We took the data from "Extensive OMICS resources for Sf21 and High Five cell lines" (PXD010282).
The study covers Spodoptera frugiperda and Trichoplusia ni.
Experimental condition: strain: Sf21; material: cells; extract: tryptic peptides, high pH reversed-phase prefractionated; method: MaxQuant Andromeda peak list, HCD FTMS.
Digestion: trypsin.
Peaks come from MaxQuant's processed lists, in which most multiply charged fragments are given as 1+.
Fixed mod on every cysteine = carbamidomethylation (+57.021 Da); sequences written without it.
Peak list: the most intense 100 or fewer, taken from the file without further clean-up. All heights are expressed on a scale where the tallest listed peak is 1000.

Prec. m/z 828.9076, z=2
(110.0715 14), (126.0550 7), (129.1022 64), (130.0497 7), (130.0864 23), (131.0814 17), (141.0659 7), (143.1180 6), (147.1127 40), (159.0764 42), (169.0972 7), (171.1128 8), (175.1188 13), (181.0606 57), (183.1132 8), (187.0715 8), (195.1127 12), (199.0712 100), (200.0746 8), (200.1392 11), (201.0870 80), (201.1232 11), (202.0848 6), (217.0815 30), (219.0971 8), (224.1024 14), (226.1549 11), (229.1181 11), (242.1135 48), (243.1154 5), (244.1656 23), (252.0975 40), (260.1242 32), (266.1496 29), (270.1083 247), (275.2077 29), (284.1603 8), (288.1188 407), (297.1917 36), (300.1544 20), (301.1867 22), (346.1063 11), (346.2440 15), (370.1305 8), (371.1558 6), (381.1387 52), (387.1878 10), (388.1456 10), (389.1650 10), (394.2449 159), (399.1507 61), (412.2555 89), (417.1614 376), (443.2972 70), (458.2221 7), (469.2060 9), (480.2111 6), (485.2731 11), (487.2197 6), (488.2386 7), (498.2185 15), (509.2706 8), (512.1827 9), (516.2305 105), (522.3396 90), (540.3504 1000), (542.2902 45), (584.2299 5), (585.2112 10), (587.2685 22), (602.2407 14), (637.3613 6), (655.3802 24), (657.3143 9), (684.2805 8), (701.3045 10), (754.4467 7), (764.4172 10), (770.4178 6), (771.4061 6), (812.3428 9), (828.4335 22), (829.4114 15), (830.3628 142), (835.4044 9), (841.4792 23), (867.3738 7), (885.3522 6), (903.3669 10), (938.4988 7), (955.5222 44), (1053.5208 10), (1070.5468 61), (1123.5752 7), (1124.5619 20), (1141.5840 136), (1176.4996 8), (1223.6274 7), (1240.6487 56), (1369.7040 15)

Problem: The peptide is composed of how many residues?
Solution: 16 amino acid residues.

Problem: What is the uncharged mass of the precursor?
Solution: 1655.801 Da = 2 × (m/z − 1.00728).

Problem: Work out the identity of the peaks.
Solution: 129.1022 y1-H2O; 130.0497 b1; 130.0864 y1-NH3; 131.0814 int. SA-CO; 141.0659 int. SA-H2O; 143.1180 int. VA-CO; 147.1127 y1; 159.0764 int. SA; 169.0972 int. PA; 171.1128 int. VA; 187.0715 int. AD; 195.1127 int. PP; 199.0712 b2-H2O; 200.0746 b2-H2O 13C; 200.1392 int. AK; 201.0870 int. AE; 201.1232 int. EV-CO; 217.0815 b2; 229.1181 int. EV; 260.1242 a3; 266.1496 int. PPA; 270.1083 b3-H2O; 275.2077 y2; 288.1188 b3; 297.1917 int. PAK; 300.1544 int. AEV; 346.2440 y3; 387.1878 int. SAEV; 388.1456 int. ADNS; 389.1650 a4; 394.2449 int. PPAK; 399.1507 b4-H2O; 417.1614 b4; 443.2972 y4; 488.2386 a5; 498.2185 b5-H2O; 516.2305 b5; 540.3504 y5; 587.2685 b6; 637.3613 y6-H2O; 655.3802 y6; 684.2805 b7-H2O; 754.4467 y7; 841.4792 y8; 885.3522 b9-H2O; 903.3669 b9; 938.4988 y9-NH3; 955.5222 y9; 1053.5208 y10-NH3; 1070.5468 y10; 1123.5752 y11-H2O; 1124.5619 y11-NH3; 1141.5840 y11; 1223.6274 y12-NH3; 1240.6487 y12; 1369.7040 y13

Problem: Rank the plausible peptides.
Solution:
* [Acetyl]-SSAEVADNSVDPPAKK (high, 99%)

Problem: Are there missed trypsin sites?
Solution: 1 altogether: after K15.

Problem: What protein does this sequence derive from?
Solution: E1 ubiquitin-activating enzyme (LOC118269427, A0A2H1X2R9, Spodoptera frugiperda), residues 2 to 17 (shared; other genes: 1).

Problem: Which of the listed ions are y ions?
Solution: y1, y2, y3, y4, y5, y6, y7, y8, y9, y10, y11, y12 and y13.

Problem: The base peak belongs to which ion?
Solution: The identity of the m/z 540.3504 peak is y5: the last 5 residues (PPAKK), charge 1+.